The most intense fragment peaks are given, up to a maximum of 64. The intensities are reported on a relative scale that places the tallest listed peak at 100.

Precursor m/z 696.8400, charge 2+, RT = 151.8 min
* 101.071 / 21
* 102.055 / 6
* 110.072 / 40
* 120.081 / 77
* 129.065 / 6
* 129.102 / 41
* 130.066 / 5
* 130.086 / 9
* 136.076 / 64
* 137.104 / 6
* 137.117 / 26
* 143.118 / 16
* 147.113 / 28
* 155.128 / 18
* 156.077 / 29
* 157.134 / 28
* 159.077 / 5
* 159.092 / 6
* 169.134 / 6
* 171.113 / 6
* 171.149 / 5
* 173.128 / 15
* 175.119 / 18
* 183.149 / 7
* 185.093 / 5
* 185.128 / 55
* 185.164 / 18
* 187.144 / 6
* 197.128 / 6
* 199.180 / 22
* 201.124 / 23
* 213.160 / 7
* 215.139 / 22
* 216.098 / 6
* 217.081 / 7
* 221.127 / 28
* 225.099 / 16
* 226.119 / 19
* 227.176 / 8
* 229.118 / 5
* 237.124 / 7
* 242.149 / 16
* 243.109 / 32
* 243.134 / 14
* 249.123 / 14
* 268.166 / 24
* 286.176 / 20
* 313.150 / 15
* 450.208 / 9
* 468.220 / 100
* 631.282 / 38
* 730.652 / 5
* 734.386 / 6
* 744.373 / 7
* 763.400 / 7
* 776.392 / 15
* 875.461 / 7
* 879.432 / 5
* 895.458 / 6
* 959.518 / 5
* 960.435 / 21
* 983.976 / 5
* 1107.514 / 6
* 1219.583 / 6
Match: LATFSEIYPQSH
ID confidence: strong
PTMs: none
Elemental formula: C64H93N15O20
Calculated mass: 1391.6721 Da
Precursor mass error: -4.8 ppm
From protein: B-cell differentiation antigen CD72 (CD72, P21854)
Position in protein: 268-279
Species: Homo sapiens
Precursor neutral mass: 1391.665 Da
Stretches of unproven order: L1-A2, S5-E6, P9-Q10
Peak identities:
y4	468.220
F immonium	120.081
Y immonium	136.076
b2	185.128
H immonium	110.072
y5	631.282
y2	243.109
y1	156.077
int. TF-CO	221.127
a2	157.134
b3-H2O	268.166
int. EI-CO	215.139
Q immonium	101.071
y8	960.435
b3	286.176
int. PQ	226.119
y2-H2O	225.099
int. PQS	313.150
int. EI	243.134
int. TF	249.123
y4-H2O	450.208
int. SE	217.081
y6	744.373
E immonium	102.055
int. QS	216.098
y9	1107.514

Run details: The sample was obtained from Homo sapiens. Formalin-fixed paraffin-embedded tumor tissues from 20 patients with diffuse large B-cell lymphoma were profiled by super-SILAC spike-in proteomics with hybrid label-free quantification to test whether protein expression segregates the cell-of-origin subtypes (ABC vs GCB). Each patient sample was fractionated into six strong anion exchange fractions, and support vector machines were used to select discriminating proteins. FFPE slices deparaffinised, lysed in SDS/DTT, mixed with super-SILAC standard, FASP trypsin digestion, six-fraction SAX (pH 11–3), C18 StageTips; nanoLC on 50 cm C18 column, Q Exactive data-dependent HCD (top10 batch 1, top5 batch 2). Sample conditions: material: formalin-fixed paraffin-embedded tumor tissue; clinical group: diffuse large B-cell lymphoma; mixed: patient tumor and super-SILAC cell line standard; extract: tryptic peptides, strong anion exchange fractionation. Fragmentation used: HCD.